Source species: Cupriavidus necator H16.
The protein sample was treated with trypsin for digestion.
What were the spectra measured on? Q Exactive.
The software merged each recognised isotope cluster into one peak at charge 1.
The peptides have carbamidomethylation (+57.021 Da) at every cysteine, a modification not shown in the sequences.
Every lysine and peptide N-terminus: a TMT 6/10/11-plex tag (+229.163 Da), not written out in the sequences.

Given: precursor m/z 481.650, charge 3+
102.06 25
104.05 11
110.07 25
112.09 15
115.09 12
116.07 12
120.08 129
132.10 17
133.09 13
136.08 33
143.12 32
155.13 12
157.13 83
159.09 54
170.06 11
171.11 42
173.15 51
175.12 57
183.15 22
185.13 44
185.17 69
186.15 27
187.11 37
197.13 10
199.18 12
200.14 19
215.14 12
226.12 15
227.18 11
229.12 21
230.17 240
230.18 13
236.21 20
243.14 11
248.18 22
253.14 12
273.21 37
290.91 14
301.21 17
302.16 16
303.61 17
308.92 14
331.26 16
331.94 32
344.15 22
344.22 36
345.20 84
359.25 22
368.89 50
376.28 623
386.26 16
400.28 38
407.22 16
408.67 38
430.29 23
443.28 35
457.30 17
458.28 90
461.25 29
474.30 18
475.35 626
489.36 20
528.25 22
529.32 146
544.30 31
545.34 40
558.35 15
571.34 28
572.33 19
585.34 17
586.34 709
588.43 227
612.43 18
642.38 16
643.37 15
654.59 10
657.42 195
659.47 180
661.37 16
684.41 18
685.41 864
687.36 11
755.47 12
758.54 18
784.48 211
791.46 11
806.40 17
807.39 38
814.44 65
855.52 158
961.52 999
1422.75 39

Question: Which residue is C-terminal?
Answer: Lysine, K.

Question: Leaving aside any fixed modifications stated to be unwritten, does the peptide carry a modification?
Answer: Nope.

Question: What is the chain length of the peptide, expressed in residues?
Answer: 10 residues long.

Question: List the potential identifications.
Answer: DLAGVVALVK
Match probability: 99%

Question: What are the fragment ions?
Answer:
int(VA-28)	143.12
int(LA-28)	157.13
int(VA)	171.11
int(LA)	185.13
whole tag	230.17
b1	345.20
y1-17	359.25
y1	376.28
a2	430.29
b2	458.28
y2	475.35
b3	529.32
a4	558.35
b4	586.34
y3	588.43
a5	657.42
y4	659.47
b5	685.41
y5	758.54
b6	784.48
b7	855.52